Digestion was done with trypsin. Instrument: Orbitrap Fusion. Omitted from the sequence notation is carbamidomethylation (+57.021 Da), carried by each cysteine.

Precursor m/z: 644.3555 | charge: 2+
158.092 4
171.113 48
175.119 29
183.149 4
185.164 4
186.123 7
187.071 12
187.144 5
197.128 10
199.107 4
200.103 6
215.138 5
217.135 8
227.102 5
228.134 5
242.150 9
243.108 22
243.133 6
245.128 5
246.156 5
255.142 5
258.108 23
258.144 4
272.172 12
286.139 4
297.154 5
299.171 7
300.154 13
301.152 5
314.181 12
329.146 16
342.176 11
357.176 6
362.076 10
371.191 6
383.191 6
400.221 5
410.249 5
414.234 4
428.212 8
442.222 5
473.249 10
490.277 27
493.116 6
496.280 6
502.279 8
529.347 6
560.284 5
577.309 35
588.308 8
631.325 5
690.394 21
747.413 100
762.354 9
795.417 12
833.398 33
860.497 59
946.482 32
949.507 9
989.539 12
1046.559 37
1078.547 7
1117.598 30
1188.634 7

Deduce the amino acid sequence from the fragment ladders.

Precursor record: m/z 644.3555 | charge 2+ | neutral mass 1286.696 Da.

y ions read from the C-terminal end; the starting point is water plus a proton (19.018):
y1 175.119: +156.101 = R
y2 246.156: +71.037 = A
y4 490.277: +244.121 = a gap that could be F + P, or L/I + M
y5 577.309: +87.032 = S
y6 690.394: +113.085 = L/I
y7 747.413: +57.019 = G
y8 860.497: +113.084 = L/I
y9 989.539: +129.042 = E
y10 1046.559: +57.020 = G
y11 1117.598: +71.039 = A
y12 1188.634: +71.036 = A
The gap from the last y ion to the whole peptide (MH+) is 99.07, which corresponds to V

From a start of one proton (1.007), the b ions read from the N-terminal end:
b2 171.113: +170.106 = a gap that could be A + V, or G + L/I
b3 242.150: +71.037 = A
b4 299.171: +57.021 = G
b5 428.212: +129.041 = E

That gives VAAGELGLS[gap 244.121]AR; these steps do not settle the rest. Any L could be I.

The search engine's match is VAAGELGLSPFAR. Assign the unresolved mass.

Gap 244.121 -> PF (244.121)
Its calculated mass is 1286.698 Da, and the precursor gives 1286.696.

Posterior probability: 99%
Assignments: 158.09 is y1-NH3; 171.11 is b2; 175.12 is y1; 187.07 is int. GE; 200.10 is int. AAG; 215.14 is int. EL-CO; 217.14 is int. PF-CO; 242.15 is b3; 243.13 is int. EL; 245.13 is int. PF; 246.16 is y2; 258.11 is int. AGE; 258.14 is int. GLS; 299.17 is b4; 300.15 is int. GEL; 329.15 is int. AAGE; 357.18 is int. GELG; 371.19 is int. AGEL; 400.22 is a5; 428.21 is b5; 473.25 is y4-NH3; 490.28 is y4; 560.28 is y5-NH3; 577.31 is y5; 690.39 is y6; 747.41 is y7; 860.50 is y8; 989.54 is y9; 1046.56 is y10; 1117.60 is y11; 1188.63 is y12
Likely co-fragmented peptide: GANVIAMEMVPR [z=2] - 243.11 is b3; 272.17 is y2; 342.18 is b4; 502.28 is y4; 631.33 is y5; 833.40 is y7; 946.48 is y8